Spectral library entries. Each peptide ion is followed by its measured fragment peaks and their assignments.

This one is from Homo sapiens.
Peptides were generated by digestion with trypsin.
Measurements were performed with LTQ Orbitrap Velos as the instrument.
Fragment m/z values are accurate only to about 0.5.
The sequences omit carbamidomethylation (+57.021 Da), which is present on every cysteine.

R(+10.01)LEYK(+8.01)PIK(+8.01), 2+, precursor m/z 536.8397
183.10	2	?
199.08	1	?
209.14	2	?
211.15	2	?
215.10	1	?
226.15	1	?
229.21	1	?
243.09	2	?
244.07	3	?
299.12	1	?
322.22	2	?
339.16	5	?
340.17	3	?
341.17	2	?
347.22	3	y3-H2O
365.25	8	y3
403.34	6	?
409.23	5	b3
415.72	5	?
422.79	5	?
445.63	11	?
459.64	15	?
460.26	6	?
465.11	6	?
468.87	15	?
518.42	13	?
519.28	9	?
527.08	52	?
527.93	100	p-H2O^2+
529.15	14	?
530.23	8	?
572.32	3	b4
582.26	2	?
583.33	2	?
590.35	3	?
610.29	3	?
642.33	4	?
643.35	3	?
659.39	3	?
664.43	4	y5
668.36	3	?
708.39	28	b5
709.38	6	b5 isotope
730.44	6	?
731.38	7	?
732.38	12	?
733.36	4	?
735.40	3	?
773.32	3	?
827.40	4	?
828.40	7	?
829.39	8	?
830.38	41	?
831.38	13	?
844.41	4	?
847.42	3	?
862.45	3	?
917.50	3	?
918.52	16	b7
919.52	7	b7 isotope
934.45	8	?
935.44	3	?
936.51	4	?
937.52	3	?
ID confidence: 95%

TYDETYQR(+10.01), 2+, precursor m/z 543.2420
174.12	1	?
175.08	3	?
185.09	4	y1
192.06	2	?
193.06	1	?
219.14	1	?
237.08	40	a2
238.08	4	?
245.12	1	?
265.09	20	b2
266.07	2	?
272.13	2	?
290.10	5	?
298.16	2	?
313.16	4	y2
362.19	1	?
364.93	1	?
380.12	9	b3
381.18	2	b3 isotope
402.24	2	?
411.37	3	y6^2+
419.23	3	?
476.21	11	y3
492.76	7	y7^2+
509.22	7	b4
510.47	7	?
525.42	13	?
531.17	7	?
533.52	20	?
534.40	47	p-H2O^2+
577.27	13	y4
592.16	3	b5-H2O
595.28	1	?
610.22	4	b5
611.18	1	b5 isotope
670.50	3	?
685.35	3	?
688.34	1	?
695.19	2	?
706.26	17	y5
707.32	4	y5 isotope
711.41	2	?
714.48	1	?
755.27	2	?
788.35	3	?
797.37	14	?
803.33	5	y6-H2O
804.33	3	?
820.33	7	?
821.33	100	y6
822.32	29	y6 isotope
837.41	5	?
859.38	2	?
883.29	2	?
884.34	1	?
901.36	2	b7
902.30	2	b7 isotope
912.35	5	?
ID confidence: 99%